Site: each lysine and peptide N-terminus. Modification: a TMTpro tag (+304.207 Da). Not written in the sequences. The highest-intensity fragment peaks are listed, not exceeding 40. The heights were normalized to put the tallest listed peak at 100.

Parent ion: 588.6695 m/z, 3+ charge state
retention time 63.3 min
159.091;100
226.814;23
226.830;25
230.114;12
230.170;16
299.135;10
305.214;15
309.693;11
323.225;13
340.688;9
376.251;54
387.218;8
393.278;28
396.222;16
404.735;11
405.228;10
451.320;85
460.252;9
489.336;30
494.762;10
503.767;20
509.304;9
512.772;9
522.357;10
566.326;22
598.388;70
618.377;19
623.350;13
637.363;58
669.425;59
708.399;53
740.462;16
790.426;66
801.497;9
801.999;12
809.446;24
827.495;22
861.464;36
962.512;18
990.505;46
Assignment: AW[Trp->Kynurenin]AATQSAAFK, 90%
Modified residues: oxidation to kynurenine on W2; Elemental formula: C68[13C]14H128N16[15N]4O22; Monoisotopic mass: 1762.9863 Da; Precursor error: +0.2 ppm; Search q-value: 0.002; Observed mass: 1762.987 Da
Explained peaks:
mz,ion
159.091,Imm-W
230.114,int TQ
305.214,intact tag
376.251,b_1
451.320,y_1
566.326,b_2
598.388,y_2
637.363,b_3
669.425,y_3
708.399,b_4
740.462,y_4
809.446,b_5
827.495,y_5

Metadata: Digestion of the proteins employed trypsin. Instrument for these spectra: Orbitrap Fusion Lumos.